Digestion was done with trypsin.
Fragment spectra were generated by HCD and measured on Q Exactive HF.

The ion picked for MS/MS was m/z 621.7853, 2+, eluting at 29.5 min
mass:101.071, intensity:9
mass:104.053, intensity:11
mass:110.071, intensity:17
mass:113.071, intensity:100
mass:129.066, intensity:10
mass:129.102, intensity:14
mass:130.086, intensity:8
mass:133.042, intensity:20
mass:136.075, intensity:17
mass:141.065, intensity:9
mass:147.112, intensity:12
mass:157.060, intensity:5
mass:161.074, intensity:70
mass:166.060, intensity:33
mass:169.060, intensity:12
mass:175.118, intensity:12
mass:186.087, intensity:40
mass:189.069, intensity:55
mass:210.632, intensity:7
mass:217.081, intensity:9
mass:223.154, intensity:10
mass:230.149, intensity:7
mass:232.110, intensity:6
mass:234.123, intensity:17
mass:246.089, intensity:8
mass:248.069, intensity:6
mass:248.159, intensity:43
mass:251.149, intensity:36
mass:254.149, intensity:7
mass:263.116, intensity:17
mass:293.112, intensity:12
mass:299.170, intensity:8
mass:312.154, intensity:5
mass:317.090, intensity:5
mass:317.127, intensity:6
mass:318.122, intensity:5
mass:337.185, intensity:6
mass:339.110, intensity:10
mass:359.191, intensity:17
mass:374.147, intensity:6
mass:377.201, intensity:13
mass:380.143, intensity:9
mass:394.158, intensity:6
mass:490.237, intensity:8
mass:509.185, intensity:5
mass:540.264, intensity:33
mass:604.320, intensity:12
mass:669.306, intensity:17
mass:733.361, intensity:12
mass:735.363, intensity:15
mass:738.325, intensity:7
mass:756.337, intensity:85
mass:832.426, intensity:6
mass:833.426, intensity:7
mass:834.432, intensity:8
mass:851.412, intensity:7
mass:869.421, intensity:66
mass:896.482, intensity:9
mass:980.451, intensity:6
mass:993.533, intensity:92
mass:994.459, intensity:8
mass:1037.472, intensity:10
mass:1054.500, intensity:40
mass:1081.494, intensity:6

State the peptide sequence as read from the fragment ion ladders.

A neutral mass of 1241.556 Da follows from the precursor at m/z 621.7853 with charge 2+.

y ions in order from the C-terminus, measured from water plus a proton (19.018):
y1 147.112: +128.094 = K
y2 248.159: +101.047 = T
y3 377.201: +129.042 = E
y4 540.264: +163.063 = Y
y5 669.306: +129.042 = E
y6 756.337: +87.031 = S
y7 869.421: +113.084 = L/I
y9 1054.500: +185.079 = a mass that would fit A + N, or G + Q
From the last y ion up to MH+: 188.06 = a mass that would fit G + M, or S + T

For the b series, read from the N-terminus and start from a proton (1.007):
b2 189.069: +188.062 = a mass that would fit G + M, or S + T
b3 246.089: +57.020 = G
b4 374.147: +128.058 = Q

So far the sequence reads <gap 188.062>GQLSEYETK, with masses in place of the unread parts. L is written for L/I.

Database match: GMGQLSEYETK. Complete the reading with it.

188.062: GM, 188.062 by calculation
Calculated mass 1241.560 Da; observed 1241.556 Da.

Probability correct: 99%
Interpreted peaks:
m/z 101.07: imm(Q)
m/z 104.05: imm(M)
m/z 129.10: y1-H2O
m/z 130.09: y1-NH3
m/z 136.08: imm(Y)
m/z 147.11: y1
m/z 161.07: a2
m/z 186.09: int. GQ
m/z 189.07: b2
m/z 217.08: int. SE
m/z 230.15: y2-H2O
m/z 246.09: b3
m/z 248.16: y2
m/z 293.11: int. EY
m/z 299.17: int. GQL
m/z 317.13: int. MGQ
m/z 359.19: y3-H2O
m/z 374.15: b4
m/z 377.20: y3
m/z 380.14: int. SEY
m/z 394.16: int. YET
m/z 490.24: y8-H2O++
m/z 509.19: int. SEYE
m/z 540.26: y4
m/z 669.31: y5
m/z 738.33: y6-H2O
m/z 756.34: y6
m/z 851.41: y7-H2O
m/z 869.42: y7
m/z 980.45: y8-NH3
m/z 1037.47: y9-NH3
m/z 1054.50: y9